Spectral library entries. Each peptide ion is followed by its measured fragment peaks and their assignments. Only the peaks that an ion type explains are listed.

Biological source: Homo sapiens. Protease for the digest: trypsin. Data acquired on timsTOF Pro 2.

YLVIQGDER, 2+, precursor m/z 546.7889
249.156   10 a2
277.152   10 b2
304.162   4 y2
376.220   6 b3
476.211   5 y4
586.252   2 y5-H2O
587.241   18 y5-NH3
604.272   35 y5
699.354   2 y6-H2O
717.348   74 y6
816.418   100 y7
912.465   2 y8-NH3
929.500   11 y8
Match confidence: 99%

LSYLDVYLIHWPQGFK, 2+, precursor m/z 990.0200
378.166   1 internal-DVY
576.310   9 y5
592.295   3 b5
691.378   2 b6
694.388   1 y11++
762.391   9 y6
836.423   2 b7-H2O
899.447   10 y7
967.511   2 b8
1012.534   3 y8
1080.588   2 b9
1125.623   3 y9
1288.687   2 y10
1387.757   2 y11
1403.727   3 b11
1502.791   3 y12
1778.921   1 y14
1848.944   1 y15-NH3
1979.039   100 precursor
Match confidence: 99%

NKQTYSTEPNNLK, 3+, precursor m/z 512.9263
439.227   12 internal-PNNL
454.237   5 b4-H2O
455.219   7 b4-NH3
472.250   21 b4
488.281   8 y4
533.257   3 y9++
568.305   4 y5-NH3
585.334   100 y5
635.312   14 b5
696.368   13 y6-H2O
704.329   12 b6-H2O
714.375   19 y6
805.378   18 b7-H2O
815.423   22 y7
823.391   6 b7
884.448   6 y8-H2O
902.456   28 y8
934.418   6 b8-H2O
Match confidence: 99%